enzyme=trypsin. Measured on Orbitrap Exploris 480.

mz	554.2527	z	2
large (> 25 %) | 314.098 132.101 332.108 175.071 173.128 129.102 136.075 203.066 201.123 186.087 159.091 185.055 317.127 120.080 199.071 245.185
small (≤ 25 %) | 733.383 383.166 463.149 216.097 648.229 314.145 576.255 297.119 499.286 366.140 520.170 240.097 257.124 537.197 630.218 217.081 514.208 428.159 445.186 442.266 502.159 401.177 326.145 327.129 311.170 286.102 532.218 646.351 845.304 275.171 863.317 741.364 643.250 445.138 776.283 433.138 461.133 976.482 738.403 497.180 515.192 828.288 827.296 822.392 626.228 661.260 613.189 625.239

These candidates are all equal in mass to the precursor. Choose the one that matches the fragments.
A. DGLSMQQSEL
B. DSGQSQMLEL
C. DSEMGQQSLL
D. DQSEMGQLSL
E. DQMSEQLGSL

Answer: C (DSEMGQQSLL). Matched fragment ions of the b and y series: 1 for A, 2 for B, 9 for C, 3 for D and 3 for E.

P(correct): 0.99
Fragment matches:
m/z 132.101: y1
m/z 173.128: int. SL-CO
m/z 175.071: a2
m/z 185.055: b2-H2O
m/z 186.087: int. GQ
m/z 199.071: int. SE-H2O
m/z 201.123: int. SL
m/z 203.066: b2
m/z 216.097: int. QS
m/z 217.081: int. SE
m/z 245.185: y2
m/z 257.124: int. QQ
m/z 314.098: b3-H2O
m/z 314.145: int. GQQ
m/z 317.127: int. MGQ
m/z 332.108: b3
m/z 401.177: int. GQQS
m/z 442.266: y4-H2O
m/z 445.138: b4-H2O
m/z 445.186: int. MGQQ
m/z 463.149: b4
m/z 502.159: b5-H2O
m/z 520.170: b5
m/z 630.218: b6-H2O
m/z 648.229: b6
m/z 776.283: b7
m/z 845.304: b8-H2O
m/z 863.317: b8